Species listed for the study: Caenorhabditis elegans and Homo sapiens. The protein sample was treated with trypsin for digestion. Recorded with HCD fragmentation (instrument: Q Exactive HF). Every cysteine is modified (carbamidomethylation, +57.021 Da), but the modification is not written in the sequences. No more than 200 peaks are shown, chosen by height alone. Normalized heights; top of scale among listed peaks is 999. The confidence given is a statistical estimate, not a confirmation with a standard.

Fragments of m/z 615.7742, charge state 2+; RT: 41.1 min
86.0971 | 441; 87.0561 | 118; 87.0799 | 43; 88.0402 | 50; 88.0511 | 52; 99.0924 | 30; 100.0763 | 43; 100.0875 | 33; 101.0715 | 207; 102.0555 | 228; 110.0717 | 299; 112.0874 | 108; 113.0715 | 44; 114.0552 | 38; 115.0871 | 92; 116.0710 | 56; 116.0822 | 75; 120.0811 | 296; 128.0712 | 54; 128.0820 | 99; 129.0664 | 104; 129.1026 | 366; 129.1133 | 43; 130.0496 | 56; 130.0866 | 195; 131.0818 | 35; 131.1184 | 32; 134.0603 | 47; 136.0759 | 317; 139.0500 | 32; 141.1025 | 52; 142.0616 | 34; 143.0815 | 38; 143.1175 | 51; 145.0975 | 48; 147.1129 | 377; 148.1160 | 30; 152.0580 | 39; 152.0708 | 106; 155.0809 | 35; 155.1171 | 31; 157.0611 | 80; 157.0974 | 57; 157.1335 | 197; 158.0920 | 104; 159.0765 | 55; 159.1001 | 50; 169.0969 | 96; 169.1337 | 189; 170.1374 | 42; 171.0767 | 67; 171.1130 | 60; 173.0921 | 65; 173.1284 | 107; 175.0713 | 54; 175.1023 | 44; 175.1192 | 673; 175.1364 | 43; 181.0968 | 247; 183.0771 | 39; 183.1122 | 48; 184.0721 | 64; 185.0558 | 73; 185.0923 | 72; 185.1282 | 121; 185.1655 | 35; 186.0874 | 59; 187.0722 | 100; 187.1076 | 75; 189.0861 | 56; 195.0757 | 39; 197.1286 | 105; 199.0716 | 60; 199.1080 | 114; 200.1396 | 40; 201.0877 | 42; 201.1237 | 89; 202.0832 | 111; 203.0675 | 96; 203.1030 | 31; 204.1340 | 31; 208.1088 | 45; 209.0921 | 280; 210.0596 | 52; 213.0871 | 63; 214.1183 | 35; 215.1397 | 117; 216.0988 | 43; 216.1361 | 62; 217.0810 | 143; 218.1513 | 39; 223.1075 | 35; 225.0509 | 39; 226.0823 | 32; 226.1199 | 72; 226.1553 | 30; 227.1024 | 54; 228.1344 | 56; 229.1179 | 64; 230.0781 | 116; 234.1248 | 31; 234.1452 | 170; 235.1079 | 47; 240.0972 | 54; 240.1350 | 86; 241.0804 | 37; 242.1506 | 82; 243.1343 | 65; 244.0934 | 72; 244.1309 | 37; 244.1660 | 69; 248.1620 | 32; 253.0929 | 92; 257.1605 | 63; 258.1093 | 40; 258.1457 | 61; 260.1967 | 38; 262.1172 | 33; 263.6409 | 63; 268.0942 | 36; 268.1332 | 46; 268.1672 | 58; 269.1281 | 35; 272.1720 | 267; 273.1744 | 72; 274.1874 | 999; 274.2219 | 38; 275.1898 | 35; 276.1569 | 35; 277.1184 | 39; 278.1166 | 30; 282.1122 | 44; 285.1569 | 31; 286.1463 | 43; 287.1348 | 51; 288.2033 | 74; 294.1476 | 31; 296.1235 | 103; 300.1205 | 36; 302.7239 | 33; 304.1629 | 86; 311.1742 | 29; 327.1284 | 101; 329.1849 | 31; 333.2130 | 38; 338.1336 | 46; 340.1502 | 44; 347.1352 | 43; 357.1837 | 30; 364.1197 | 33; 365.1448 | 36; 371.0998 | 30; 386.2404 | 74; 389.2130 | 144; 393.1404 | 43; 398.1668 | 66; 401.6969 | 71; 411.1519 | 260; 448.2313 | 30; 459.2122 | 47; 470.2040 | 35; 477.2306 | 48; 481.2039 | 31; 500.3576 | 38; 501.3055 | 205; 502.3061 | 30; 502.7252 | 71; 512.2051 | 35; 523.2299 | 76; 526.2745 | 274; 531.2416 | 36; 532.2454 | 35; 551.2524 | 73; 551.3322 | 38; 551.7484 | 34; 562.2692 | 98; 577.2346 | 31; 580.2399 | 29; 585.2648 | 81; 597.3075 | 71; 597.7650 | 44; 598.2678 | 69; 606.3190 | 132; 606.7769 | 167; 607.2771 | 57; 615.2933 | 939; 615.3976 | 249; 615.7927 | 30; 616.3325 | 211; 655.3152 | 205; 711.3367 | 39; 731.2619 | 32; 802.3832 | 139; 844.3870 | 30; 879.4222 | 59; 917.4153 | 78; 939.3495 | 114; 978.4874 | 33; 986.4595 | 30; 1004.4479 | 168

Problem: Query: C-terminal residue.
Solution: R = arginine.

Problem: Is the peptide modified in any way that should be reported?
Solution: None to report.

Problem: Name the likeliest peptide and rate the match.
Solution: EPSDFEHDVR - 0.99

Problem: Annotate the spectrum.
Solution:
| m/z | ion |
|---|---|
| 274.1874 | y2 |
| 175.1192 | y1 |
| 110.0717 | immonium H |
| 120.0811 | immonium F |
| 209.0921 | b2-H2O |
| 526.2745 | y4 |
| 411.1519 | b4-H2O |
| 102.0555 | a1 |
| 655.3152 | y5 |
| 1004.4479 | y8 |
| 389.2130 | y3 |
| 802.3832 | y6 |
| 939.3495 | b8-H2O |
| 199.1080 | a2 |
| 112.0874 | immonium R-NH3 |
| 158.0920 | y1-NH3 |
| 296.1235 | b3-H2O |
| 917.4153 | y7 |
| 551.2524 | y9++ |
| 401.6969 | y6++ |
| 502.7252 | y8++ |
| 257.1605 | y2-NH3 |
| 227.1024 | b2 |
| 88.0402 | immonium D |
| 459.2122 | y7++ |
| 129.1133 | immonium R |
| 300.1205 | int(PSD) |
| 275.1898 | y2 13C |
| 481.2039 | int(EHDV) |

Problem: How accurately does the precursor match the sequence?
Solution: The mass error is +2.1 ppm, as the calculated m/z is 615.7729.

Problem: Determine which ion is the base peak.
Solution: That's y2 at m/z 274.1874, in other words the last 2 residues (VR), charge 1+.